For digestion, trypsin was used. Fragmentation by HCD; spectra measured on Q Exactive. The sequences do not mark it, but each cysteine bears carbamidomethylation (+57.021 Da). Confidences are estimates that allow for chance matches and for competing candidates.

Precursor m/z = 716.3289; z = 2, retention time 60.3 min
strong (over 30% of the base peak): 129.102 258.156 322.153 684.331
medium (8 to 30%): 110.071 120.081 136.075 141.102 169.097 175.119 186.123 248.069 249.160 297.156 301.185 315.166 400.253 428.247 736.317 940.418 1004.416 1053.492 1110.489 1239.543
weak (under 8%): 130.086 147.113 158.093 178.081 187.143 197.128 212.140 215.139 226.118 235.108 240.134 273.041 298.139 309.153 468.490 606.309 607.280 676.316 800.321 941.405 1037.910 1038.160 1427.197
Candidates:
  KGELGFEYADM(+15.99)R [firm]
Modified residues: oxidation on M11; Elemental formula: C62H94N16O21S; Theoretical neutral mass: 1430.6500 Da; Error: -4.7 ppm; Observed mass: 1430.643 Da; Order not shown by the fragments: K1-G2, G5-F6, E7-D10
Assignments: {"y1": 175.119, "y2": 322.153, "y6": 800.321, "y8": 1004.416, "b2": 186.123, "b3": 315.166, "b4": 428.247, "y1-NH3": 158.093, "y2-CH4SO": 258.156, "y5-CH4SO": 607.280, "y8-CH4SO": 940.418, "y9-CH4SO": 1053.492, "b2-NH3": 169.097, "b3-H2O": 297.156, "b3-NH3": 298.139, "a4": 400.253, "parent-CH4SO 2+": 684.331, "imm. F": 120.081, "imm. Y": 136.075}